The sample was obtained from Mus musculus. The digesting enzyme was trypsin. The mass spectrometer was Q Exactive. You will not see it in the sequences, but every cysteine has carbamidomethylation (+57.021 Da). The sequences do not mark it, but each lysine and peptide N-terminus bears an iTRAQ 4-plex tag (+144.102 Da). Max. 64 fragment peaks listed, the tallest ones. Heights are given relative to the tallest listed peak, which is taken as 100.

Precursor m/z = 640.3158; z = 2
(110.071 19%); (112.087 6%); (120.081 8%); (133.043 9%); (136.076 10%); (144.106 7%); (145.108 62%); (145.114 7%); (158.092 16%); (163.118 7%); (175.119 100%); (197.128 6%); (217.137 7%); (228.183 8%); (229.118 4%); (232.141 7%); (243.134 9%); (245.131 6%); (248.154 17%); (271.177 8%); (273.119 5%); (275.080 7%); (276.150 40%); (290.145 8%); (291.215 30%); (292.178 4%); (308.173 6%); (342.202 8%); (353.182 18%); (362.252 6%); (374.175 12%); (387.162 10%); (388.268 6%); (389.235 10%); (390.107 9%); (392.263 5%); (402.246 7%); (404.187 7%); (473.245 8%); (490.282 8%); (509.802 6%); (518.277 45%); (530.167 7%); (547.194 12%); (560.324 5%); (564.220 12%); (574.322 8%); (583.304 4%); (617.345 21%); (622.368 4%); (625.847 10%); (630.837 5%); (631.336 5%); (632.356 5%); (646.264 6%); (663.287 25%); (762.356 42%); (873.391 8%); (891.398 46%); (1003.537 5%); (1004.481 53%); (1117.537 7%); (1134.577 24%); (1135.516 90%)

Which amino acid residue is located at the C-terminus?
R, that is, arginine.

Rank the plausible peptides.
MIEVVCNDR, 99%

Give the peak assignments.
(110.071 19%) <unassigned>; (112.087 6%) <imm. R-NH3>; (120.081 8%) <unassigned>; (133.043 9%) <imm. C(cam)>; (136.076 10%) <unassigned>; (144.106 7%) <unassigned>; (145.108 62%) <whole tag>; (145.114 7%) <unassigned>; (158.092 16%) <y_1-NH3>; (163.118 7%) <unassigned>; (175.119 100%) <y_1>; (197.128 6%) <unassigned>; (217.137 7%) <unassigned>; (228.183 8%) <unassigned>; (229.118 4%) <EV internal>; (232.141 7%) <unassigned>; (243.134 9%) <IE internal>; (245.131 6%) <unassigned>; (248.154 17%) <a_1>; (271.177 8%) <unassigned>; (273.119 5%) <y_2-NH3>; (275.080 7%) <CN internal>; (276.150 40%) <b_1>; (290.145 8%) <y_2>; (291.215 30%) <unassigned>; (292.178 4%) <unassigned>; (308.173 6%) <unassigned>; (342.202 8%) <IEV internal>; (353.182 18%) <unassigned>; (362.252 6%) <unassigned>; (374.175 12%) <unassigned>; (387.162 10%) <y_3-NH3>; (388.268 6%) <unassigned>; (389.235 10%) <b_2>; (390.107 9%) <CND internal>; (392.263 5%) <unassigned>; (402.246 7%) <unassigned>; (404.187 7%) <y_3>; (473.245 8%) <unassigned>; (490.282 8%) <a_3>; (509.802 6%) <unassigned>; (518.277 45%) <b_3>; (530.167 7%) <unassigned>; (547.194 12%) <y_4-NH3>; (560.324 5%) <unassigned>; (564.220 12%) <y_4>; (574.322 8%) <unassigned>; (583.304 4%) <unassigned>; (617.345 21%) <b_4>; (622.368 4%) <unassigned>; (625.847 10%) <unassigned>; (630.837 5%) <unassigned>; (631.336 5%) <unassigned>; (632.356 5%) <unassigned>; (646.264 6%) <y_5-NH3>; (663.287 25%) <y_5>; (762.356 42%) <y_6>; (873.391 8%) <y_7-H2O>; (891.398 46%) <y_7>; (1003.537 5%) <unassigned>; (1004.481 53%) <y_8>; (1117.537 7%) <unassigned>; (1134.577 24%) <unassigned>; (1135.516 90%) <unassigned>

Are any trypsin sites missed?
None.